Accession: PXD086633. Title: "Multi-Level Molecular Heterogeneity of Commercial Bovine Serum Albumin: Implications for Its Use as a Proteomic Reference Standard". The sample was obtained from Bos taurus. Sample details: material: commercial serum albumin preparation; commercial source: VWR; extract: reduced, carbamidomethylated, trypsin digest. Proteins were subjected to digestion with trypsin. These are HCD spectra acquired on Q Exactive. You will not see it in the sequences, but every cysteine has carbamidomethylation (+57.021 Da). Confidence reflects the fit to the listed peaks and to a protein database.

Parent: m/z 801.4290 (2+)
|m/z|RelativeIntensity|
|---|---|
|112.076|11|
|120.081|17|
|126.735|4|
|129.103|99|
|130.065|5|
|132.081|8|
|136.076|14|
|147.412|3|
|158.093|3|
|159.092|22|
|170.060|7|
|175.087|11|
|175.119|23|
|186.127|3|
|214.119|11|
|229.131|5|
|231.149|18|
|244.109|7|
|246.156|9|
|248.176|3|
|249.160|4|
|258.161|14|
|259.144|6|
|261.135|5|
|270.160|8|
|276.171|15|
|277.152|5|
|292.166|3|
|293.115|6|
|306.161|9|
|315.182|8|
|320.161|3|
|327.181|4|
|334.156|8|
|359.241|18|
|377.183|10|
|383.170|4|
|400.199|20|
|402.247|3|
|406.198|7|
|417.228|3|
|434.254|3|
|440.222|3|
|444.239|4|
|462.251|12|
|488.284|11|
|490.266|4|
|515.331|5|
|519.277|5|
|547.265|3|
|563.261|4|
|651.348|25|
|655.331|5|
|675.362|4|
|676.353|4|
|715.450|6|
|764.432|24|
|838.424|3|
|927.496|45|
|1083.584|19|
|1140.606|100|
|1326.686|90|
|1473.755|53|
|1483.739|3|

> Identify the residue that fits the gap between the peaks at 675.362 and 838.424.
Observed difference: 163.062. Matching residue: tyrosine (Y). Residue mass: 163.063.

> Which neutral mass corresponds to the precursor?
M = (m/z − 1.00728) × 2 = 1600.843 Da.

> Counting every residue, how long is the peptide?
It has 12 residues.

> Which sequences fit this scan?
KFWGK[+27.9949]YLYEIAR [probable]

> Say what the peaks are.
120.081: imm. F
136.076: imm. Y
158.093: y1-NH3+
159.092: imm. W
175.119: y1+
214.119: GK[+27.9949] internal
229.131: y2-NH3+
244.109: WG internal
246.156: y2+
248.176: a2+
258.161: b2-H2O+
259.144: b2-NH3+
276.171: b2+
292.166: K[+27.9949]Y-CO internal
293.115: YE internal
306.161: FW-CO internal
320.161: K[+27.9949]Y internal
334.156: FW internal
359.241: y3+
377.183: GK[+27.9949]Y internal
400.199: WGK[+27.9949] internal
406.198: LYE internal
434.254: a3+
440.222: YLY internal
444.239: b3-H2O+
462.251: b3+
488.284: y4+
490.266: GK[+27.9949]YL internal
519.277: b4+
547.265: FWGK[+27.9949] internal
563.261: WGK[+27.9949]Y internal
651.348: y5+
655.331: y10-NH3++
675.362: b5+
764.432: y6+
838.424: b6+
927.496: y7+
1083.584: y8+
1140.606: y9+
1326.686: y10+
1473.755: y11+